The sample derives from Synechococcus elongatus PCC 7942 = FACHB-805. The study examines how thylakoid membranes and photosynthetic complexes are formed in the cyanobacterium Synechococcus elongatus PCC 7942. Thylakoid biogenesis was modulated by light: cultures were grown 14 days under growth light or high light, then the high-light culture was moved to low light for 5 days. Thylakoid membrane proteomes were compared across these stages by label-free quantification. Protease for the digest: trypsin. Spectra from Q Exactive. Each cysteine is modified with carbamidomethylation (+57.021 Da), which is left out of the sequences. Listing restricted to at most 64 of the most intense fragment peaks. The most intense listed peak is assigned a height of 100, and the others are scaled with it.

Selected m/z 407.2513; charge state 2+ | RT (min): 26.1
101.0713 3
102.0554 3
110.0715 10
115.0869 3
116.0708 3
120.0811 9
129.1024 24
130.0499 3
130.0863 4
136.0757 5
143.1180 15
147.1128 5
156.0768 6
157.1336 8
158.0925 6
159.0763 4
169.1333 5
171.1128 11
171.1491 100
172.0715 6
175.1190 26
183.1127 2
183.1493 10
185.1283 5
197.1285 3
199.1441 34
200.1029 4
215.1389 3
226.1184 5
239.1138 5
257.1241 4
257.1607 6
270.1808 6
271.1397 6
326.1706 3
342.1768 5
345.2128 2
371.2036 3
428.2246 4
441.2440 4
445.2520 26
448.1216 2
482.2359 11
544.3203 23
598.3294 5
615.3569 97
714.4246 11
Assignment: VVAVGNVR (0.99)
Modified residues: none
Calculated monoisotopic mass: 812.4868 Da
Error: +1.5 ppm
Bond coverage: 5 of 7
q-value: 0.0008
Protein: Uncharacterized protein (Synpcc7942_2516, Q31K73)
Taxon: Synechococcus elongatus
Peak assignments: a2+ at 171.1491, y6+ at 615.3569, b2+ at 199.1441, y1+ at 175.1190, y4+ at 445.2520, y5+ at 544.3203, internal VA-CO at 143.1180, internal VA at 171.1128, y7+ at 714.4246, y2-NH3+ at 257.1607, internal VGN at 271.1397, internal GN at 172.0715, b3+ at 270.1808, y1-NH3+ at 158.0925, internal AVGN at 342.1768, y6-NH3+ at 598.3294, y4-NH3+ at 428.2246, y3-NH3+ at 371.2036